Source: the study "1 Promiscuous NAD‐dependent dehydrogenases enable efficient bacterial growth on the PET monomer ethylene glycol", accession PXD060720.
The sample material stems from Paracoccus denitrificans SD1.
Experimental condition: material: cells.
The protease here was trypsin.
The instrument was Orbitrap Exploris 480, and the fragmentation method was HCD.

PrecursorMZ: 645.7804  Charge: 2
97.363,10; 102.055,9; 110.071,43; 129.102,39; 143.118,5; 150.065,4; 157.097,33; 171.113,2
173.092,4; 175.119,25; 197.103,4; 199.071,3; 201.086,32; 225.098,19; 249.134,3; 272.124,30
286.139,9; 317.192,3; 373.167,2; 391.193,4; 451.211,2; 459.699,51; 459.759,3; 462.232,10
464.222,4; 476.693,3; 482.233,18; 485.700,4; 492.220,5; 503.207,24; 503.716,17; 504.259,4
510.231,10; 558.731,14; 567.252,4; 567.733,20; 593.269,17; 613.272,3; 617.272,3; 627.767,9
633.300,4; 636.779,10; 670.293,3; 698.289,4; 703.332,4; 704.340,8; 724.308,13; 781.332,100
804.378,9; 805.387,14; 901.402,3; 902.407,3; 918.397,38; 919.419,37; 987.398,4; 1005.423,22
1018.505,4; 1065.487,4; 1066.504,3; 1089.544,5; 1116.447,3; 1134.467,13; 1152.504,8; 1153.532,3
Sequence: GVESHGMMASER
ID confidence: confident
Mods: none; Calculated monoisotopic mass: 1289.5493 Da; Taxon: Paracoccus denitrificans; Precursor neutral mass: 1289.546 Da; Residues whose order the peaks leave open: none
Peak identities: 175.12 = y1 | 391.19 = y3 | 462.23 = y4 | 593.27 = y5 | 724.31 = y6 | 781.33 = y7 | 918.40 = y8 | 459.70 = y8^2 | 1005.42 = y9 | 503.21 = y9^2 | 1134.47 = y10 | 567.73 = y10^2 | 617.27 = y11^2 | 157.10 = b2 | 286.14 = b3 | 373.17 = b4 | 510.23 = b5 | 567.25 = b6 | 698.29 = b7 | 987.40 = b10 | 1116.45 = b11 | 558.73 = b11^2 | 492.22 = b5-18 | 129.10 = a2 | 482.23 = a5 | 670.29 = a7 | 636.78 = p-18^2 | 197.10 = int(SH-28) | 225.10 = int(SH) | 102.06 = imm(E) | 110.07 = imm(H)
Probable co-eluting peptide: AEAVNTAEGEAAR (2+, m/z 644.81): 201.09 = b2 | 272.12 = b3 | 317.19 = y3 | 703.33 = y7 | 804.38 = y8